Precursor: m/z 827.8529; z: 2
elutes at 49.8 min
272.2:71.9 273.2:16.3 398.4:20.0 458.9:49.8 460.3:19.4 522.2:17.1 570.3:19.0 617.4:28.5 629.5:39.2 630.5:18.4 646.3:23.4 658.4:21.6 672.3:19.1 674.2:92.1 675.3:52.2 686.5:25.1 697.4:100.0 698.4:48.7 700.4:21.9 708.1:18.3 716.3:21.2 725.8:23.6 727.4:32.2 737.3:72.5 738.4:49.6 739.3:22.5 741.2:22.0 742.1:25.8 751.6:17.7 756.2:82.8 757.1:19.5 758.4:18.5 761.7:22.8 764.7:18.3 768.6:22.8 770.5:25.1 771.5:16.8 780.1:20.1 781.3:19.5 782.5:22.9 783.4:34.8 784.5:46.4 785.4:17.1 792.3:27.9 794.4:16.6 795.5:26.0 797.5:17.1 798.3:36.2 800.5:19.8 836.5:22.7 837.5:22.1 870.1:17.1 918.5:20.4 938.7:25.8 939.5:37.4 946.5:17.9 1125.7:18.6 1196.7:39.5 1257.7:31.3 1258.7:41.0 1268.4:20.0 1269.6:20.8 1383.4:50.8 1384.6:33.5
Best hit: NDGDEDAIQFYDPR
Posterior probability: 0.90
Alternative assignments: nothing close
Molecular formula: C70H99N19O28; Theoretical neutral mass: 1653.6907 Da; Intensity explained: 19%; From protein: Bms1-type G domain-containing protein (TCDM_07080, V5DBA6); Position in protein: 703-716; Organism: Trypanosoma cruzi; Precursor neutral mass: 1653.691 Da; Residues the ladder does not order: N1-D6, I8-Q9, F10-Y11, P13-R14
Matched peaks:
272.2:71.9(y2+) 273.2:16.3(?) 398.4:20.0(?) 458.9:49.8(?) 460.3:19.4(?) 522.2:17.1(?) 570.3:19.0(?) 617.4:28.5(?) 629.5:39.2(?) 630.5:18.4(?) 646.3:23.4(b6+) 658.4:21.6(?) 672.3:19.1(?) 674.2:92.1(?) 675.3:52.2(?) 686.5:25.1(?) 697.4:100.0(y5+) 698.4:48.7(y5+ M+1) 700.4:21.9(b7-NH3+) 708.1:18.3(?) 716.3:21.2(?) 725.8:23.6(?) 727.4:32.2(?) 737.3:72.5(?) 738.4:49.6(?) 739.3:22.5(?) 741.2:22.0(?) 742.1:25.8(?) 751.6:17.7(?) 756.2:82.8(?) 757.1:19.5(?) 758.4:18.5(?) 761.7:22.8(?) 764.7:18.3(?) 768.6:22.8(?) 770.5:25.1(?) 771.5:16.8(?) 780.1:20.1(?) 781.3:19.5(?) 782.5:22.9(?) 783.4:34.8(?) 784.5:46.4(?) 785.4:17.1(?) 792.3:27.9(?) 794.4:16.6(?) 795.5:26.0(?) 797.5:17.1(?) 798.3:36.2(?) 800.5:19.8(?) 836.5:22.7(?) 837.5:22.1(?) 870.1:17.1(?) 918.5:20.4(?) 938.7:25.8(y7+) 939.5:37.4(?) 946.5:17.9(?) 1125.7:18.6(?) 1196.7:39.5(?) 1257.7:31.3(?) 1258.7:41.0(?) 1268.4:20.0(b11+) 1269.6:20.8(?) 1383.4:50.8(b12+) 1384.6:33.5(?)

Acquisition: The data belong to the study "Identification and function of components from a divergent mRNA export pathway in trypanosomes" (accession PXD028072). Sample: Trypanosoma cruzi Dm28c. Sample details: strain: Dm28c; treatment: pull-down bait TceIF4AIII. The enzyme used for digestion was trypsin. Measured on LTQ Orbitrap XL ETD. Fragments were measured at unit resolution, so match them within 0.5 m/z.